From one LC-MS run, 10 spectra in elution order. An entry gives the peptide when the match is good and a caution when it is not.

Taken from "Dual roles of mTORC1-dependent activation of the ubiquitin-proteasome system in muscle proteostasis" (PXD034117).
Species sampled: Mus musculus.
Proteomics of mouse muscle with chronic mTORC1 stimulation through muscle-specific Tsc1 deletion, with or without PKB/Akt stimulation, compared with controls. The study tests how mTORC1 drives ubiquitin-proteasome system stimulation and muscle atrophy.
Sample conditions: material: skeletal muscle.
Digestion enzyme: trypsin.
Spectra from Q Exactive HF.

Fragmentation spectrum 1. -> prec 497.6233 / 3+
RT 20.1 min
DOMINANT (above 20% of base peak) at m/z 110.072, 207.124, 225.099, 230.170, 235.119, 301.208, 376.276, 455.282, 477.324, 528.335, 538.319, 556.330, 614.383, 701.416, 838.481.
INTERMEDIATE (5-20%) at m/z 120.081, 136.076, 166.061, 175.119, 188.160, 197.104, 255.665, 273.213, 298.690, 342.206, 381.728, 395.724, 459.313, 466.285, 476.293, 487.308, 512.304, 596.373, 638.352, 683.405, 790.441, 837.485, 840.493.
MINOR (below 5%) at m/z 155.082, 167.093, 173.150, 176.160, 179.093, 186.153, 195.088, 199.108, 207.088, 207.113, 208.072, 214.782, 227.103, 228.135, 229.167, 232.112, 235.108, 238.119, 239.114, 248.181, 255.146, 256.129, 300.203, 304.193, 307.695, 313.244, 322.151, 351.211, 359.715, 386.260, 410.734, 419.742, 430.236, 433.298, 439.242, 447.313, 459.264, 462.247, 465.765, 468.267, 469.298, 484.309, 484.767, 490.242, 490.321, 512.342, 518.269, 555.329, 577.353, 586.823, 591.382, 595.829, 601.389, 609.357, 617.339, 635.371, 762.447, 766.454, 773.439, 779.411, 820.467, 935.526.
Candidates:
#1 [TMT6plex]-APGTPHSHTK[TMT6plex] | 99%
Molecular formula: C60[13C]8H109N17[15N]2O18
Calculated mass: 1489.8407 Da
Precursor error: +4.9 ppm
Taxon: Mus musculus
Observed mass: 1489.848 Da
What each peak is: b4+ (556.330); intact tag (230.170); y2+ (477.324); imm. H (110.072); b1+ (301.208); y1+ (376.276); a4+ (528.335); b4-H2O+ (538.319); y4+ (701.416); y3+ (614.383); b3+ (455.282); int. PH (235.119); int. PH-CO (207.124); int. HS (225.099); y5+ (838.481); a1+ (273.213); y3-H2O++ (298.690); y4-H2O+ (683.405); y2-H2O+ (459.313); y4-H2O++ (342.206); y3-H2O+ (596.373); int. HS-CO (197.104); b6++ (395.724); b6+ (790.441); int. PGT (256.129); y5-H2O++ (410.734); y9++ (595.829); b7++ (439.242); y3++ (307.695); int. HT (239.114); y6++ (468.267); y6-H2O++ (459.264); y9-H2O++ (586.823); int. TP (199.108); int. PG (155.082); y5++ (419.742); a6+ (762.447); y5-H2O+ (820.467); int. PGT-H2O (238.119); b7-H2O++ (430.236); int. PGTPH (490.242); int. HS-H2O (207.088); y4++ (351.211); int. PHS (322.151); y6+ (935.526); b5-H2O+ (635.371)

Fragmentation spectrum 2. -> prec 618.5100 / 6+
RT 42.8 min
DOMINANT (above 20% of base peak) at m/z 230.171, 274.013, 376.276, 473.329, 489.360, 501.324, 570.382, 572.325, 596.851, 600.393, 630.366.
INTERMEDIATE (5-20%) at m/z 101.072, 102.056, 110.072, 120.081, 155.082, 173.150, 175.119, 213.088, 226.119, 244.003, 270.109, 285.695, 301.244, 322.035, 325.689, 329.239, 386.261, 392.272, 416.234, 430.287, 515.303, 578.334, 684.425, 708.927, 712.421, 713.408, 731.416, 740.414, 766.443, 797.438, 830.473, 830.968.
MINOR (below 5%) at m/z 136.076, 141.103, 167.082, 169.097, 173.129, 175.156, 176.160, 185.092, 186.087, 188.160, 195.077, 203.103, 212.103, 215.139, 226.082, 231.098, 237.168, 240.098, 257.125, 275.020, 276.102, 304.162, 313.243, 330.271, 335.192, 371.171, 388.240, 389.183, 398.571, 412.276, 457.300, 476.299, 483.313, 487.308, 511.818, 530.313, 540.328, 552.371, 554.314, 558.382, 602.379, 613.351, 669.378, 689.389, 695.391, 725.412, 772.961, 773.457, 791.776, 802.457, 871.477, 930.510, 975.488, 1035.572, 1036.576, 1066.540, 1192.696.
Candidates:
#1 [TMT6plex]-VTAETEN[Deamidated]GK[TMT6plex]TVTVK[TMT6plex]EDQVM[Oxidation]QQNPPK[TMT6plex] via the M+1 peak | 90%
Molecular formula: C148[13C]16H274N36[15N]4O53S
Calculated mass: 3704.0114 Da
Taxon: Mus musculus
Observed mass: 3705.016 Da (M+1 peak)
What each peak is: y1+ (376.276); intact tag (230.171); y2+ (473.329); y3+ (570.382); b4+ (630.366); b3+ (501.324); imm. E (102.056); b2+ (430.287); b1+ (329.239); imm. Q (101.072); b5-H2O+ (713.408); y3++ (285.695); b5+ (731.416); y4+ (684.425); a1+ (301.244); b3-H2O+ (483.313); b2-H2O+ (412.276); y2++ (237.168); int. N[Deamidated]GK[TMT6plex] (530.313); b7+ (975.488); y3-H2O+ (552.371); int. K[TMT6plex]TV (558.382); int. QQN (371.171); b9++ (695.391)

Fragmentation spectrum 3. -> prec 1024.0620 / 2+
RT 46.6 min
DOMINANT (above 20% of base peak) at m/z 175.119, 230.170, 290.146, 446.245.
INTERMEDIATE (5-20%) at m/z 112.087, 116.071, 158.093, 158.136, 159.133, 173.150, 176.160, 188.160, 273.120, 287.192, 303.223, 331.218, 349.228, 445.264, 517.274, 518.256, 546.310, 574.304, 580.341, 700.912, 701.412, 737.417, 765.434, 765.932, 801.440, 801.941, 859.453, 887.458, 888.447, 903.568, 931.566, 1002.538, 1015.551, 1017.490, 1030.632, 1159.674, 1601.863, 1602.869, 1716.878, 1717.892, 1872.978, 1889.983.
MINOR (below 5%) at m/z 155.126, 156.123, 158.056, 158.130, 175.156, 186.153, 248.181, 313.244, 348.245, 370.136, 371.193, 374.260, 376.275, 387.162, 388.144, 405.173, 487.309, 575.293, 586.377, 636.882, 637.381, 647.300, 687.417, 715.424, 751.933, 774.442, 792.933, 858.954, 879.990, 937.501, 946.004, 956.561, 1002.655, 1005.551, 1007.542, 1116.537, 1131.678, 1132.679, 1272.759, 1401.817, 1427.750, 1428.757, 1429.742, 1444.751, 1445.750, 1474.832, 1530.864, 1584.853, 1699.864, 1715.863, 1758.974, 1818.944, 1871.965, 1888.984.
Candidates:
#1 [TMT6plex]-TNEK[TMT6plex]VELQELN[Deamidated]DR | 99%
Molecular formula: C81[13C]8H149N21[15N]2O31
Calculated mass: 2046.0999 Da
Precursor error: +4.7 ppm
Observed mass: 2046.109 Da
What each peak is: y1+ (175.119); y2+ (290.146); intact tag (230.170); b1+ (331.218); y7+ (888.447); a1+ (303.223); y1-NH3+ (158.093); b4+ (931.566); y2-NH3+ (273.120); b3+ (574.304); b9++ iso1 (765.932); y11+ (1602.869); b6+ (1159.674); b6++ (580.341); imm. R-NH3 (112.087); y4+ (518.256); b8++ iso1 (701.412); precursor-NH3++ (1015.551); b9++ (765.434); y12++ iso1 (859.453); b8++ (700.912); a3+ (546.310); b5+ (1030.632); y10++ (737.417); b2+ (445.264); a4+ (903.568); y8+ (1017.490); y3+ (405.173); b7++ iso1 (637.381); y3-H2O+ (387.162); int. EK[TMT6plex]V (586.377); int. EK[TMT6plex] (487.309); b7++ (636.882); y12++ (858.954); int. EK[TMT6plex]VE (715.424); a6+ iso1 (1132.679); int. ELQ (371.193); y11-H2O+ (1584.853); y5+ (647.300); y11-H2O++ (792.933); a6+ (1131.678); y3-NH3+ (388.144); y12-NH3+ (1699.864); b7+ (1272.759)

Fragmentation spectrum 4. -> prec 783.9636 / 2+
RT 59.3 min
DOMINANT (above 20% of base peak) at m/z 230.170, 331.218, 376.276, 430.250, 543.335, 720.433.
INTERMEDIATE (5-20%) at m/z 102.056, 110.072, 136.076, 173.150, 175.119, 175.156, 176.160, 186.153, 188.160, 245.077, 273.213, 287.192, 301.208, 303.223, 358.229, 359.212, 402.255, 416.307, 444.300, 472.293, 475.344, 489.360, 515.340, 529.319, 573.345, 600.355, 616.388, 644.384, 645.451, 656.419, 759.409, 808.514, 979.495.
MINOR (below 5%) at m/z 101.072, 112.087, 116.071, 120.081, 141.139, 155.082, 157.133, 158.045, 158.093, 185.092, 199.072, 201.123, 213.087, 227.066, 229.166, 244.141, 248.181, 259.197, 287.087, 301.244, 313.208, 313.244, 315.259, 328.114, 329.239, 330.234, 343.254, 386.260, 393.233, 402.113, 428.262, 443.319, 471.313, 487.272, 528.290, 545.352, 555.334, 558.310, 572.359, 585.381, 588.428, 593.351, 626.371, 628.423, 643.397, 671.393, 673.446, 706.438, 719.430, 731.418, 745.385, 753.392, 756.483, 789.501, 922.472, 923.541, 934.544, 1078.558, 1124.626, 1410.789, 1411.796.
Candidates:
#1 [TMT6plex]-TIAQ[Deamidated]DYGVLK[TMT6plex] | 99%
Molecular formula: C66[13C]8H121N13[15N]2O21
Calculated mass: 1565.9071 Da
Precursor error: +3.6 ppm
Taxon: Mus musculus
Observed mass: 1565.913 Da
What each peak is: intact tag (230.170); y1+ (376.276); b1+ (331.218); b5+ (759.409); b2+ (444.300); b3+ (515.340); b4+ (644.384); y2+ (489.360); b7+ (979.495); a1+ (303.223); y5+ (808.514); y4+ (645.451); imm. Y (136.076); a2+ (416.307); a4+ (616.388); y4-NH3+ (628.423); b8+ (1078.558); y3+ (588.428); a5+ (731.418); b4-H2O+ (626.371); b6+ (922.472); y6+ (923.541)

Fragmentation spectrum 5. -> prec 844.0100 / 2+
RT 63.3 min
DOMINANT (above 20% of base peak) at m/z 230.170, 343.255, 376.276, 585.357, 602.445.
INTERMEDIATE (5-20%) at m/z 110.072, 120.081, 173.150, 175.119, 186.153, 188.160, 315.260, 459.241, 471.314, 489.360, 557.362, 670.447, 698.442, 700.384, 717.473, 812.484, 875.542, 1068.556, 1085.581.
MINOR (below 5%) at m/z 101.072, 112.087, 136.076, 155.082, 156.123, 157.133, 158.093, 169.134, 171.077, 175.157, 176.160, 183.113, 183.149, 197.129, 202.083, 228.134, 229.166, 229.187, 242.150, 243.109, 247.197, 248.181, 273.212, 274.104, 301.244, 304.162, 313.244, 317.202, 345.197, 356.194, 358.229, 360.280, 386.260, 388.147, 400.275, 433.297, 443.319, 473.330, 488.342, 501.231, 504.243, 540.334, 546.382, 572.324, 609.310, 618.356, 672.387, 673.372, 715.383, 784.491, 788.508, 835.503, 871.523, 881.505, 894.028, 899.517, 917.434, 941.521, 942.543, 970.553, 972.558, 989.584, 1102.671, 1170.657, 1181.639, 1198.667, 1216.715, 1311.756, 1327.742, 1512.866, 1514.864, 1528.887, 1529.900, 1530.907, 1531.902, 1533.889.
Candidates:
#1 [TMT6plex]-LQNLNSADLLK[TMT6plex] | 99%
Molecular formula: C69[13C]8H133N17[15N]2O22
Calculated mass: 1686.0082 Da
Precursor error: -1.6 ppm
Taxon: Mus musculus
Observed mass: 1686.005 Da
Peptide ends: one end was not made by the enzyme
What each peak is: intact tag (230.170); y1+ (376.276); b1+ (343.255); b3+ (585.357); y3+ (602.445); b8+ (1085.581); b2+ (471.314); a1+ (315.260); y2+ (489.360); b4+ (698.442); b5+ (812.484); a4+ (670.447); a3+ (557.362); y4+ (717.473); y6+ (875.542); b8-NH3+ (1068.556); b6+ (899.517); a2+ (443.319); b9+ (1198.667); y7+ (989.584); imm. Q (101.072); y5+ (788.508); precursor-NH3++ (835.503); b7+ (970.553); a6+ (871.523); int. NL (228.134); y9+ (1216.715); b10+ (1311.756); y8+ (1102.671); int. QN (243.109); a5+ (784.491); y7-NH3+ (972.558); b6-H2O+ (881.505); int. NSAD (388.147); int. SAD (274.104); int. NS (202.083); int. QNL (356.194); y10-NH3+ (1327.742); b9-NH3+ (1181.639)

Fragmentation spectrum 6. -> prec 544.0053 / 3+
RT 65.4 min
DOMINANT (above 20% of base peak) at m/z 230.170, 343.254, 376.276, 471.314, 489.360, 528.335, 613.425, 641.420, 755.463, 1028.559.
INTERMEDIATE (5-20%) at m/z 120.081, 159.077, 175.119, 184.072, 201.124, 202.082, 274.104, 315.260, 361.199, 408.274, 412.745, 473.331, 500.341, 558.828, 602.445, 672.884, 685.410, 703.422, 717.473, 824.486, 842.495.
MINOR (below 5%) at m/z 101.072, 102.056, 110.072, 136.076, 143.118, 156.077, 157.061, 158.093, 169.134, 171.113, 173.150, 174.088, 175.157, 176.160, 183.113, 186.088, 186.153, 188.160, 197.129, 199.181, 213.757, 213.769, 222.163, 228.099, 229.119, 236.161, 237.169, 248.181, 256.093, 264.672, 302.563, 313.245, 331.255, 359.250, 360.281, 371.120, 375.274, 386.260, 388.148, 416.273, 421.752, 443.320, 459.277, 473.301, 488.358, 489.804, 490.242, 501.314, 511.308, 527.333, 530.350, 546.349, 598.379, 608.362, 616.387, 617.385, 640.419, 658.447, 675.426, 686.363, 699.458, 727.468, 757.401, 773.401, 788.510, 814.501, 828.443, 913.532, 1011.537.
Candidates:
#1 [TMT6plex]-LQGLNSADLLK[TMT6plex] | 99%
Molecular formula: C67[13C]8H130N16[15N]2O21
Calculated mass: 1628.9867 Da
Precursor error: +4.5 ppm
Taxon: Mus musculus
Observed mass: 1628.994 Da
Peptide ends: one end was not made by the enzyme
What each peak is: y1+ (376.276); b3+ (528.335); y2+ (489.360); intact tag (230.170); b4+ (641.420); b2+ (471.314); b1+ (343.254); b8+ (1028.559); b5+ (755.463); a4+ (613.425); y4+ (717.473); y3+ (602.445); int. DL-CO (201.124); a1+ (315.260); b6-H2O+ (824.486); int. NS-H2O (184.072); b6+ (842.495); int. SAD (274.104); int. NS (202.082); int. SA (159.077); a3+ (500.341); b3-NH3+ (511.308); b8-NH3+ (1011.537); a6+ (814.501); a2+ (443.320); int. NS-CO (174.088); int. DL (229.119); int. GL-CO (143.118); y1-NH3+ (359.250); a5+ (727.468); y5+ (788.510); int. GL (171.113); b7+ (913.532); int. NSAD (388.148); imm. Q (101.072); int. SAD-H2O (256.093); int. QG-CO (158.093); y4-H2O+ (699.458); int. QG (186.088)

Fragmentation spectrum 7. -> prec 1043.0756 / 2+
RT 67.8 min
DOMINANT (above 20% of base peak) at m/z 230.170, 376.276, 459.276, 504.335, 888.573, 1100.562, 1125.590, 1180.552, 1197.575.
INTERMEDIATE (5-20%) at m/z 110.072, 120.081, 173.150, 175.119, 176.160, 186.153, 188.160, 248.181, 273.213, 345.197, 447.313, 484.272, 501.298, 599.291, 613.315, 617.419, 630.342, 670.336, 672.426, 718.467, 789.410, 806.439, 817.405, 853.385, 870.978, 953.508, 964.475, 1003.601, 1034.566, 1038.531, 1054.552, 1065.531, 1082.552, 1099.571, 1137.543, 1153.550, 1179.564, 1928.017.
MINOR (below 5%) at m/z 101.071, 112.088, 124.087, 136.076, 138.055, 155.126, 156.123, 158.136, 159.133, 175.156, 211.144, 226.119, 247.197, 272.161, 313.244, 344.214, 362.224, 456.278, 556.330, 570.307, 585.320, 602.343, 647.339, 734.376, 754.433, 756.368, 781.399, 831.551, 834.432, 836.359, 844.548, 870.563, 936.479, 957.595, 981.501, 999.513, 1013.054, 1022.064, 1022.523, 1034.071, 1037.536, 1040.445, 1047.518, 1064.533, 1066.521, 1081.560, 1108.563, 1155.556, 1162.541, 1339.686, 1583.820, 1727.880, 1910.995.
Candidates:
#1 [TMT6plex]-DREGFFTN[Deamidated]GLTLGAK[TMT6plex] | 99%
Molecular formula: C88[13C]8H151N21[15N]2O28
Calculated mass: 2084.1308 Da
Precursor error: +2.8 ppm
Taxon: Mus musculus
Observed mass: 2084.137 Da
What each peak is: intact tag (230.170); b8+ (1197.575); y7+ (888.573); y1+ (376.276); y3+ (504.335); b8-NH3+ (1180.552); y2+ (447.313); y4+ (617.419); b1+ (345.197); y5+ (718.467); b5-NH3+ (817.405); b2+ (501.298); y8+ (1003.601); b7+ (1082.552); precursor-NH3++ (1034.566); b4-NH3+ (670.336); b8-H2O+ (1179.564); a7+ (1054.552); b7-NH3+ (1065.531); a6+ (953.508); b3-NH3+ (613.315); b8++ (599.291); b6-NH3+ (964.475); y14++ (870.978); b3+ (630.342); imm. F (120.081); b2-NH3+ (484.272); a5+ (806.439); b7-H2O+ (1064.533); a3+ (602.343); b6+ (981.501); y6+ (831.551); y7-H2O+ (870.563); b5+ (834.432); int. GLT (272.161); imm. R-NH3 (112.088); precursor-H2O++ (1034.071)

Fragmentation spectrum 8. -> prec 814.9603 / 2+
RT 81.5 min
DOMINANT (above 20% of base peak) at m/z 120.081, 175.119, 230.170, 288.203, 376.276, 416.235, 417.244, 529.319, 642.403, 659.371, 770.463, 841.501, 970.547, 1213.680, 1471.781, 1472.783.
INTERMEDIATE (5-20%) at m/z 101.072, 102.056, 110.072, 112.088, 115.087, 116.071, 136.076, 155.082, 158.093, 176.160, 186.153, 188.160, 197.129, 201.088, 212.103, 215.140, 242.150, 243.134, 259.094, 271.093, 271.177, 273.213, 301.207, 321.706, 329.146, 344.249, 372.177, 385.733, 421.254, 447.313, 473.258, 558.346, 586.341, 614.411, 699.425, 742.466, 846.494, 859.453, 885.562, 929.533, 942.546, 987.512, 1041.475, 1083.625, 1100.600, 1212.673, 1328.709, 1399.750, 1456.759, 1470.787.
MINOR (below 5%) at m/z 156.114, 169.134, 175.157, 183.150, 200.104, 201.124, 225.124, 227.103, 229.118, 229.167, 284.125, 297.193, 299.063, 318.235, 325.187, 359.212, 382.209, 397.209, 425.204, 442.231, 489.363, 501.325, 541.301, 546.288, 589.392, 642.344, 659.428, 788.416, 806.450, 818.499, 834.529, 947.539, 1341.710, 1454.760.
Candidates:
#1 [TMT6plex]-AN[Deamidated]LLQAEIEELR | 99%
Molecular formula: C68[13C]4H122N17[15N]O24
Calculated mass: 1627.8984 Da
Precursor error: +4.7 ppm
Observed mass: 1627.906 Da
What each peak is: b2+ (416.235); intact tag (230.170); y1+ (175.119); y2+ (288.203); b3+ (529.319); b4+ (642.403); b5+ (770.463); b7+ (970.547); y10+ (1213.680); b6+ (841.501); y5+ (659.371); y3+ (417.244); b1+ (301.207); y1-NH3+ (158.093); a1+ (273.213); y9+ (1100.600); y8+ (987.512); y7+ (859.453); imm. E (102.056); y2-NH3+ (271.177); imm. Q (101.072); int. EI (243.134); y11+ (1328.709); int. EI-CO (215.140); int. QAE (329.146); a4+ (614.411); b8+ (1083.625); int. LQ (242.150); b9+ (1212.673); int. EE (259.094); int. AE (201.088); imm. R-NH3 (112.088); int. EIE (372.177); a7+ (942.546); a5+ (742.466); a3+ (501.325); int. N[Deamidated]L (229.118); int. LQAE (442.231); int. QA (200.104); y6+ (788.416); b10+ (1341.710); int. EI-H2O (225.124); precursor-NH3++ (806.450); y4+ (546.288); y5-NH3+ (642.344); int. N[Deamidated]L-CO (201.124)

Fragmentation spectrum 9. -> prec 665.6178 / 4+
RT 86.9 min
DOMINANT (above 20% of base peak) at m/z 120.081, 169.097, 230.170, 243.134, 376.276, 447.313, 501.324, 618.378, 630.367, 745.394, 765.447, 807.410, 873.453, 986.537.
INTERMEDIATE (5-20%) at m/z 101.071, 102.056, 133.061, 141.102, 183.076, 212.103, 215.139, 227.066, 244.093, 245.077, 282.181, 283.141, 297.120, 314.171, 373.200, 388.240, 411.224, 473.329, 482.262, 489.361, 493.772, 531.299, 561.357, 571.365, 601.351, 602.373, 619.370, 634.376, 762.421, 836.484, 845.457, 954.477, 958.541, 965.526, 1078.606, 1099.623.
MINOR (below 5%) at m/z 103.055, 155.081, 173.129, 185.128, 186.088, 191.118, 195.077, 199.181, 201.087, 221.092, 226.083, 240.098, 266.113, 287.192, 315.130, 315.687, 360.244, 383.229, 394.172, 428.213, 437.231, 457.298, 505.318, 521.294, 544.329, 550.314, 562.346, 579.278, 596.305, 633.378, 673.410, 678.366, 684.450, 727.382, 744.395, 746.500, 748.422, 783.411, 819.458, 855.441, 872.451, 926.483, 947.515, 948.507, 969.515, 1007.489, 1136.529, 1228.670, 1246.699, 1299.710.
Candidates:
#1 [TMT6plex]-GTLEDQIIQ[Deamidated]ANPALEAFGNAK[TMT6plex] | 75%
#2 [TMT6plex]-GTLEDQIIQAN[Deamidated]PALEAFGNAK[TMT6plex] | 25%
Observed mass: 2658.442 Da
What each peak is under the best match: b6+ (873.453); b5+ (745.394); imm. F (120.081); y1+ (376.276); y4+ (618.378); b4+ (630.367); intact tag (230.170); y2+ (447.313); b3+ (501.324); b7+ (986.537); int. PA (169.097); y5+ (765.447); int. LE (243.134); y3+ (561.357); b2+ (388.240); a6+ (845.457); y6+ (836.484); imm. E (102.056); int. DQ (244.093); int. PALE (411.224); y7+ (965.526); int. PAL (282.181); int. NP (212.103); int. PA-CO (141.102); y4-NH3+ (601.351); int. ANP (283.141); b8+ (1099.623); int. IQ[Deamidated]A (314.171); int. TL (215.139); imm. Q (101.071); int. ED-H2O (227.066); a3+ (473.329); int. ED (245.077); a7+ (958.541); y8-NH3++ (531.299); int. PALEA (482.262); y8+ (1078.606); a4+ (602.373); int. AN (186.088); int. Q[Deamidated]AN (315.130); y5-NH3+ (748.422); y10+ (1246.699); int. IQ[Deamidated]AN (428.213); b5-H2O+ (727.382); b7-NH3+ (969.515); b9+ (1228.670); a2+ (360.244); b10+ (1299.710); y5++ (383.229); y3-NH3+ (544.329); y6-NH3+ (819.458); int. AL (185.128); y7-NH3+ (948.507); y7-H2O+ (947.515); b6-H2O+ (855.441); int. Q[Deamidated]A (201.087); b1+ (287.192)

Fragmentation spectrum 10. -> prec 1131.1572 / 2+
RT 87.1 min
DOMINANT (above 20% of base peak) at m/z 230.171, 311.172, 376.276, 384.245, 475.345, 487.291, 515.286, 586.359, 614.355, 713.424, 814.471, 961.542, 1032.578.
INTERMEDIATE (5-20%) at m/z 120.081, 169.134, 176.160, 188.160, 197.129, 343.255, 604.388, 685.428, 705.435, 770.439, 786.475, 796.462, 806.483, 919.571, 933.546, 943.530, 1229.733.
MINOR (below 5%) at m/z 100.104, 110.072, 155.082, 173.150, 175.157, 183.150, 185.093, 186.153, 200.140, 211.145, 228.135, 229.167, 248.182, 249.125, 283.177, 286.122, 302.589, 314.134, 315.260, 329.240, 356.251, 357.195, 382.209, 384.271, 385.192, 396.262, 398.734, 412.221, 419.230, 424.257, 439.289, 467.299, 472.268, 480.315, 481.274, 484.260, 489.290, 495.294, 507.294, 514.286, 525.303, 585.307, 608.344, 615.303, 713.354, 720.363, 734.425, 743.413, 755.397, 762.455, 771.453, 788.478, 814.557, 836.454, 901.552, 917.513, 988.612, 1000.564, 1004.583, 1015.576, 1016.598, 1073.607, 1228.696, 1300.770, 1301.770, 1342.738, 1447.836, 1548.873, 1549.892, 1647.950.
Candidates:
#1 [TMT6plex]-PGMVVTFAPVNITTEVK[TMT6plex] | 99%
Molecular formula: C98[13C]8H175N21[15N]2O28S
Calculated mass: 2260.2907 Da
Precursor error: +4.1 ppm
Taxon: Mus musculus
Observed mass: 2260.300 Da
What each peak is: intact tag (230.171); b3+ (515.286); b4+ (614.355); y1+ (376.276); b8+ (1032.578); b5+ (713.424); b6+ (814.471); b2+ (384.245); a3+ (487.291); y2+ (475.345); b7+ (961.542); int. PVN (311.172); a4+ (586.359); y5+ (806.483); y4+ (705.435); b7-H2O+ (943.530); y9+ (1229.733); a7+ (933.546); y3+ (604.388); b6-H2O+ (796.462); imm. F (120.081); a5+ (685.428); int. PV (197.129); int. PV-CO (169.134); a6+ (786.475); y6+ (919.571); int. PVNI (424.257); int. NI (228.135); y10+ iso1 (1301.770); a8+ (1004.583); a2+ (356.251); b11+ (1342.738); b10+ (1228.696); y10+ (1300.770); int. NI-CO (200.140); int. APVN (382.209); y5-H2O+ (788.478); int. PVNIT (525.303); y11+ (1447.836); y13+ (1647.950); int. VTFA (419.230); int. TF (249.125); y6-H2O+ (901.552)